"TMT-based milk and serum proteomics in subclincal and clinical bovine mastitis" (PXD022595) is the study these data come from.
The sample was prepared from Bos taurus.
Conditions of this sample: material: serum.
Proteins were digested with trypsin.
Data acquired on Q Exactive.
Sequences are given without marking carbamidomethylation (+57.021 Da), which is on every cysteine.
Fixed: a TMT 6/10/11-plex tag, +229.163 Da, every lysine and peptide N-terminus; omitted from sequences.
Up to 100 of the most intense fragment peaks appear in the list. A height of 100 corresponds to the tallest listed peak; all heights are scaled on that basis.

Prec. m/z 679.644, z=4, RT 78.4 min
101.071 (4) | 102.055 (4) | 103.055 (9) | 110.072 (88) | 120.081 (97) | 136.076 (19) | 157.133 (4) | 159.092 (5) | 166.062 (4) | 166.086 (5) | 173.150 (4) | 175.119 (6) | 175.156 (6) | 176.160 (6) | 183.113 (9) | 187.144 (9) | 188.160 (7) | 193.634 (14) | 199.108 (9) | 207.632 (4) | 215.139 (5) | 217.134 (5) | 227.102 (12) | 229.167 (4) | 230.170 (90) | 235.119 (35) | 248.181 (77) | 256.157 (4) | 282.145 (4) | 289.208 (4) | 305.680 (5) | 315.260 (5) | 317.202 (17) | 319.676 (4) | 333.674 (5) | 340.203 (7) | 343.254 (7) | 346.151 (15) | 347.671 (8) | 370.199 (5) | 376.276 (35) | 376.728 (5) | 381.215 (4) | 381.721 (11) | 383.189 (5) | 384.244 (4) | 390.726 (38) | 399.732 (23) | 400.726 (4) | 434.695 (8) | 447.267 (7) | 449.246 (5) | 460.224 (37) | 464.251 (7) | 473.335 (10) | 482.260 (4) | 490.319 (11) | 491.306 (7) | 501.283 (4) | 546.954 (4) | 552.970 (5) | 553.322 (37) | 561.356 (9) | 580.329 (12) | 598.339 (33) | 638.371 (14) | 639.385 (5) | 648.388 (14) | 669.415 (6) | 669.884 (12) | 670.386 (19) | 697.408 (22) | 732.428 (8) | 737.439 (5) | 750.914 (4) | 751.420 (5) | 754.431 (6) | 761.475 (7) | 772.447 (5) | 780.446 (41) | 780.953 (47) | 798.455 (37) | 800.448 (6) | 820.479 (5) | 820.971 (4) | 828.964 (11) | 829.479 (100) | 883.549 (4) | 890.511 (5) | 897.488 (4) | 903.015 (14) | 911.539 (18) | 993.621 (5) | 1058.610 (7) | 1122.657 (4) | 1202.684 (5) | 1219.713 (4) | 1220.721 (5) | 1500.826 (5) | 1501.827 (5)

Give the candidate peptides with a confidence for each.
SPPSVTLFPPSKEELSANK
Confidence: 99%
Also possible: none close

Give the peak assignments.
102.055 = imm E, 120.081 = imm F, 187.144 = int. TL-CO, 215.139 = int. TL, 230.170 = tag ion, 282.145 = int. PPS, 289.208 = a1, 317.202 = b1, 376.276 = y1, 381.215 = int. PPSV, 482.260 = int. PPSVT, 490.319 = y2, 553.322 = y11^3, 561.356 = y3, 580.329 = b4-H2O, 598.339 = b4, 648.388 = y4, 669.415 = a5, 697.408 = b5, 732.428 = y9^2, 761.475 = y5, 772.447 = y10-NH3^2, 780.446 = b6-H2O, 780.953 = y10^2, 798.455 = b6, 820.479 = y11-H2O^2, 820.971 = y11-NH3^2, 829.479 = y11^2, 883.549 = a7, 890.511 = y6, 897.488 = int. PPSKEE, 903.015 = y12^2, 911.539 = b7, 1058.610 = b8

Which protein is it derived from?
Ig-like domain-containing protein (A0AAA9SDU2), residues 5 to 23 (not unique: other genes encoding it, 2).

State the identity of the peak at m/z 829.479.
The ion observed at m/z 829.479 is y11^2. It represents the last 11 residues (PPSKEELSANK), charge 2+.

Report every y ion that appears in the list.
y1, y2, y3, y4, y5, y6, y9, y10, y11 and y12.

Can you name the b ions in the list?
b1, b4, b5, b6, b7 and b8.